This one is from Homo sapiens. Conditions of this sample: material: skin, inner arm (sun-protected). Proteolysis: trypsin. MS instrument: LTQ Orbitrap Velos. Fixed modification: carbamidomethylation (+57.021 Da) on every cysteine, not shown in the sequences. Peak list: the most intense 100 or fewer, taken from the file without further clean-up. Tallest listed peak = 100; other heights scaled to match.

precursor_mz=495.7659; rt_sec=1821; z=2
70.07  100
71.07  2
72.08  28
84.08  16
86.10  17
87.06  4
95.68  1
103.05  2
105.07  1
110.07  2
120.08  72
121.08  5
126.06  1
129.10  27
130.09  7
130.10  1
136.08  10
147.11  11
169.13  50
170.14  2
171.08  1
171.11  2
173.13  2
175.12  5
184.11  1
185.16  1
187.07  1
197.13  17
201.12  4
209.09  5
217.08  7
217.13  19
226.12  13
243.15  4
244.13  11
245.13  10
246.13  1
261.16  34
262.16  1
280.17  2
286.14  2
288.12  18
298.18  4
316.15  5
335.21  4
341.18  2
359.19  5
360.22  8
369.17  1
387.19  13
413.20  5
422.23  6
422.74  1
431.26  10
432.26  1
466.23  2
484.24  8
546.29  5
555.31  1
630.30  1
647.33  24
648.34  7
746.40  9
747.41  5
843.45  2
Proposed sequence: FPVTDAVNK
Conf.: 99%
Runners-up: none found
Formula: C45H71N11O14; Calculated mass: 989.5182 Da; Precursor error: -1.0 ppm; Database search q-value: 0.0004; Source protein: Plectin (PLEC, Q15149); Location: 4467-4475; Organism: Homo sapiens; Observed mass: 989.517 Da; Stretches of unproven order: none
Interpreted peaks: [(70.07, "imm. P"), (71.07, "imm. P 13C"), (72.08, "imm. V"), (84.08, "imm. K-NH3"), (87.06, "imm. N"), (120.08, "imm. F"), (121.08, "imm. F 13C"), (129.10, "y1-H2O"), (130.09, "y1-NH3"), (147.11, "y1"), (169.13, "internal-PV-CO"), (170.14, "internal-PV-CO 13C"), (171.11, "internal-AV"), (173.13, "internal-VT-CO"), (187.07, "internal-DA"), (197.13, "internal-PV"), (201.12, "internal-VT"), (217.08, "internal-TD"), (217.13, "a2"), (243.15, "y2-H2O"), (244.13, "y2-NH3"), (245.13, "b2"), (246.13, "b2 13C"), (261.16, "y2"), (262.16, "y2 13C"), (280.17, "internal-PVT-H2O"), (286.14, "internal-DAV"), (288.12, "internal-TDA"), (298.18, "internal-PVT"), (316.15, "internal-VTD"), (360.22, "y3"), (387.19, "internal-VTDA"), (413.20, "internal-PVTD"), (422.23, "y8++"), (422.74, "y8++ 13C"), (431.26, "y4"), (432.26, "y4 13C"), (484.24, "internal-PVTDA"), (546.29, "y5"), (630.30, "y6-NH3"), (647.33, "y6"), (648.34, "y6 13C"), (746.40, "y7"), (747.41, "y7 13C"), (843.45, "y8")]